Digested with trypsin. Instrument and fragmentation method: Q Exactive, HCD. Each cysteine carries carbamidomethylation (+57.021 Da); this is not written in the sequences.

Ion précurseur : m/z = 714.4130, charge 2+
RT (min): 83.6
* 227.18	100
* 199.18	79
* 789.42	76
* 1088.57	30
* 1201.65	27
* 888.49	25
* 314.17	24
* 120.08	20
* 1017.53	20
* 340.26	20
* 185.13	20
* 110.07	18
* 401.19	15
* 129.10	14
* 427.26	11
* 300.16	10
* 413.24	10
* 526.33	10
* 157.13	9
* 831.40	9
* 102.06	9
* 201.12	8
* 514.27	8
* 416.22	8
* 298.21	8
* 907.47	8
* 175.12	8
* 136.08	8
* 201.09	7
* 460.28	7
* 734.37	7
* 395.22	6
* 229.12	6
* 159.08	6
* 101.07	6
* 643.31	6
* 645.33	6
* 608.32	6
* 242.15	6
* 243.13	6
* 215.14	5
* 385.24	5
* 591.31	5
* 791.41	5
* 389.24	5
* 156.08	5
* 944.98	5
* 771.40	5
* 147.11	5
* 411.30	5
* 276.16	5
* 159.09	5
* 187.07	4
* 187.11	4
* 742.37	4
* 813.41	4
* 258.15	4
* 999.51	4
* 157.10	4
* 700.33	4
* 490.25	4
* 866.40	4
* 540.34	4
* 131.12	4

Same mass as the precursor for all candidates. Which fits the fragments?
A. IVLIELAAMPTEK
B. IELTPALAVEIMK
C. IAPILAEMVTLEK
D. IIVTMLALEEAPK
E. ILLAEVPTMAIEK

Chosen: E (ILLAEVPTMAIEK). The matched b and y ions number 2 for A, 2 for B, 4 for C, 3 for D and 15 for E.

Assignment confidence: 0.99
Fragment annotation: imm. E = 102.06, y1-H2O = 129.10, y1 = 147.11, internal LA-CO = 157.13, internal LA = 185.13, a2 = 199.18, internal AE = 201.09, internal EV-CO = 201.12, internal IE-CO = 215.14, b2 = 227.18, internal EV = 229.12, internal IE = 243.13, y2-H2O = 258.15, y2 = 276.16, internal LLA = 298.21, internal AEV = 300.16, internal LAE = 314.17, b3 = 340.26, y3 = 389.24, y7²⁺ = 395.22, internal PTMA = 401.19, b4 = 411.30, internal LAEV = 413.24, internal LLAE = 427.26, y4 = 460.28, internal PTMAI = 514.27, b5 = 540.34, y5 = 591.31, internal PTMAIE = 643.31, y7-H2O = 771.40, y7 = 789.42, y8 = 888.49, y9-H2O = 999.51, y9 = 1017.53, y10 = 1088.57, y11 = 1201.65